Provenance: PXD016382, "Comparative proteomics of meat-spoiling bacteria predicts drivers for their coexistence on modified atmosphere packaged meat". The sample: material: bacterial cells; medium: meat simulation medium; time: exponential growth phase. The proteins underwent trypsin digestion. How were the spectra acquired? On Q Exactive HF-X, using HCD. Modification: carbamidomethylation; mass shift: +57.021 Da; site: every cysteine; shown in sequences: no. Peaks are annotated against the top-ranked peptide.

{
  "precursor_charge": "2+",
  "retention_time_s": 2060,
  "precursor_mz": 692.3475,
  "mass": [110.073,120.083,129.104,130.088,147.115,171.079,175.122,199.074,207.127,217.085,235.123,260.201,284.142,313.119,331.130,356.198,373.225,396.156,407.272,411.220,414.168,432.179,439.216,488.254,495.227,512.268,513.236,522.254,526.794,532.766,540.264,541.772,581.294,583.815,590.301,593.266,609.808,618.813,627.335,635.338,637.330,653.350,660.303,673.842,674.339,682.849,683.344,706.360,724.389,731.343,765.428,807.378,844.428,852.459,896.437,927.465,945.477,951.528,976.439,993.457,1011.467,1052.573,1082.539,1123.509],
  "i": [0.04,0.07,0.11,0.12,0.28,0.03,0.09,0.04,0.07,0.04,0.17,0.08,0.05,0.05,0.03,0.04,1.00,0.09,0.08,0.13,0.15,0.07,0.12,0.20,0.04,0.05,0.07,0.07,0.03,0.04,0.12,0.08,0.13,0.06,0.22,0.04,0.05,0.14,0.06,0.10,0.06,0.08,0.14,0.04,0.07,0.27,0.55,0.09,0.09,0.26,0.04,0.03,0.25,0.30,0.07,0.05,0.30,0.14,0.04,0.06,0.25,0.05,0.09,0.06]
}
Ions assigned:
175.122,y1
373.225,y3
488.254,y4
660.303,y6
731.343,y7
844.428,y8
945.477,y9
1082.539,y10
541.772,y10++
590.301,y11++
618.813,y12++
439.216,b4
540.264,b5
653.350,b6
724.389,b7
896.437,b9
1011.467,b10
356.198,y3-NH3
927.465,y9-H2O
532.766,y10-H2O++
581.294,y11-H2O++
609.808,y12-H2O++
284.142,b3-H2O
522.254,b5-H2O
635.338,b6-H2O
993.457,b10-H2O
411.220,a4
512.268,a5
683.344,p-H2O++
207.127,int PH-CO
235.123,int PH
110.073,Imm-H
120.083,Imm-F
Possible peptides:
1. FGPHTLAGDDPTR [0.99]
Modified residues: none; Molecular formula: C60H90N18O20; Theoretical neutral mass: 1382.6579 Da; Share of listed intensity explained: 66%; Bonds covered: 10 of 12; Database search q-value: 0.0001; Protein match: Pyruvate dehydrogenase E1 component subunit alpha (pdhA, A0A1D2LH44); Residues: 271-283
Likely interfering peptide: ESNTVSKDDFIK (2+), giving y1 147.115, b2 217.085, y2 260.201, b3 331.130, y3 407.272, b4 432.179, y5 637.330, y6 765.428, y7 852.459, y8 951.528, b9 976.439, y9 1052.573, b10 1123.509